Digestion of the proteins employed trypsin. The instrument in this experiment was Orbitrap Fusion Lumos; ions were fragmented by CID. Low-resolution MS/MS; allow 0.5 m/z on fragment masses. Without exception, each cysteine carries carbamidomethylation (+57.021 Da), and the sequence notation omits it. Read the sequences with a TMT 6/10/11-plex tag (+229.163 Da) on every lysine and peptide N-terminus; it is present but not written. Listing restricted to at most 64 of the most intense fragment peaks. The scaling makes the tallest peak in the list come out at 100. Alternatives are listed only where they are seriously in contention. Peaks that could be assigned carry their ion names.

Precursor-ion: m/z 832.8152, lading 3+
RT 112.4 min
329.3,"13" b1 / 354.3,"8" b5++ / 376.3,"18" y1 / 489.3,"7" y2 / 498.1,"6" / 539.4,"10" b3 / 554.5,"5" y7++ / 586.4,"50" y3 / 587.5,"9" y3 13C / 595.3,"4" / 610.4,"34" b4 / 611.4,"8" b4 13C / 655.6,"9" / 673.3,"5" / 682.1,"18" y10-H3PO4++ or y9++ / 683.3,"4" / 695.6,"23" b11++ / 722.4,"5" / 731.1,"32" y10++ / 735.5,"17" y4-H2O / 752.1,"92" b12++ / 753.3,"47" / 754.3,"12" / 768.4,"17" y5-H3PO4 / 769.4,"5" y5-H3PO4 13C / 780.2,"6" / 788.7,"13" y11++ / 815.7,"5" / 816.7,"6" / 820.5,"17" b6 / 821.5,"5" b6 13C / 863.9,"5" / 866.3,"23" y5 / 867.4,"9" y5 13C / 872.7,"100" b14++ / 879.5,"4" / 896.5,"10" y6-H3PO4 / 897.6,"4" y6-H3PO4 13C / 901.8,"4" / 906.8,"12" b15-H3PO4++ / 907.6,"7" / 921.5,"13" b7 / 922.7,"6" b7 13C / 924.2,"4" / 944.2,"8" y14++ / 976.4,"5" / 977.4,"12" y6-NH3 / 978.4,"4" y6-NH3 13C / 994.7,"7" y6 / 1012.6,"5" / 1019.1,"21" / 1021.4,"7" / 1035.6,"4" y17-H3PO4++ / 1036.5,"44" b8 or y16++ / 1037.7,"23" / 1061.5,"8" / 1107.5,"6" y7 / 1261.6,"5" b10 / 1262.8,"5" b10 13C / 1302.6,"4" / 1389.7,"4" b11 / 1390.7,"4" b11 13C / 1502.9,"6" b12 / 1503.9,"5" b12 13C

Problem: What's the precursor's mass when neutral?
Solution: From (m/z − 1.00728) × 3 we get 2495.424 Da.

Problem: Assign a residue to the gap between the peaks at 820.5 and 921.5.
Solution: A difference of 101.0 is observed; it matches threonine (T), residue mass 101.0.

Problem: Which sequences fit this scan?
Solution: VPLAPITDPQQLQLS[Phospho]PLK
Estimated confidence: 0.99

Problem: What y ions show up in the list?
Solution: y1, y2, y3, y5, y6, y7, y10, y11 and y14.

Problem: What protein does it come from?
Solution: Ribonucleoside-diphosphate reductase subunit M2 (RRM2, P31350), residues 6 to 23.

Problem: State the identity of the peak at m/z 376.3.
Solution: That's y1 at m/z 376.3, in other words the last residue (K), charge 1+.

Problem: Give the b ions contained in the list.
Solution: b1, b3, b4, b5, b6, b7, b10, b11, b12 and b14.